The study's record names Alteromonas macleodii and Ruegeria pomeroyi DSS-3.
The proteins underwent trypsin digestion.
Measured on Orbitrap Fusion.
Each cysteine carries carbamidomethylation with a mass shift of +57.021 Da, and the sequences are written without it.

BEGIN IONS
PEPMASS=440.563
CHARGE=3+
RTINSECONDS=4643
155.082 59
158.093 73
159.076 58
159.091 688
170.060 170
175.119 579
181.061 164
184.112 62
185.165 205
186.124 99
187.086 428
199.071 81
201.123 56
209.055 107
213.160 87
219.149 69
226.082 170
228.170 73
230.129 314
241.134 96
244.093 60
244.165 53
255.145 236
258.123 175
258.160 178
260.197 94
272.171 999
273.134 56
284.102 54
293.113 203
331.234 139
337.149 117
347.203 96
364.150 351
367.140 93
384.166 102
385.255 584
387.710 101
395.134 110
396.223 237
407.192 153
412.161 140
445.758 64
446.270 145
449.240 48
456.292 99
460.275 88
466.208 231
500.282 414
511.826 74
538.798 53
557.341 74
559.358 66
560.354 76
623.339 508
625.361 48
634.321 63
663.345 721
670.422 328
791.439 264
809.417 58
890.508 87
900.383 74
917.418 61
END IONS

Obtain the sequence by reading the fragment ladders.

From precursor m/z 440.563 and charge 3+, the neutral mass comes to 1318.667 Da.

The y ladder begins at 19.018 (water plus a proton) and is read from the C-terminus:
y1 175.119: +156.101 = R
y2 272.171: +97.052 = P
y3 385.255: +113.084 = L/I
y4 500.282: +115.027 = D
y5 663.345: +163.063 = Y
y6 791.439: +128.094 = K
y7 890.508: +99.069 = V
MH+ - last y ion: 429.17 = unidentified residues

Together the steps give {429.17}VKYDLPR, with each open stretch written as its mass. L = Leu or Ile.

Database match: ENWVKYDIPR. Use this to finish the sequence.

Gap 429.17 -> ENW (429.165)
Total: 1318.667 Da calculated, 1318.667 Da from the precursor.

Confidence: 0.99
Ion assignments:
ion	m/z
y2	272.171
y5	663.345
imm(W)	159.091
y3	385.255
y1	175.119
y4	500.282
y6	791.439
y6++	396.223
y2-NH3	255.145
b2-H2O	226.082
KYD internal	407.192
b3-H2O	412.161
y6-NH3++	387.710
y7	890.508
y1-NH3	158.093
VK internal	228.170
y7++	445.758
b7-H2O	917.418
b2	244.093
y8++	538.798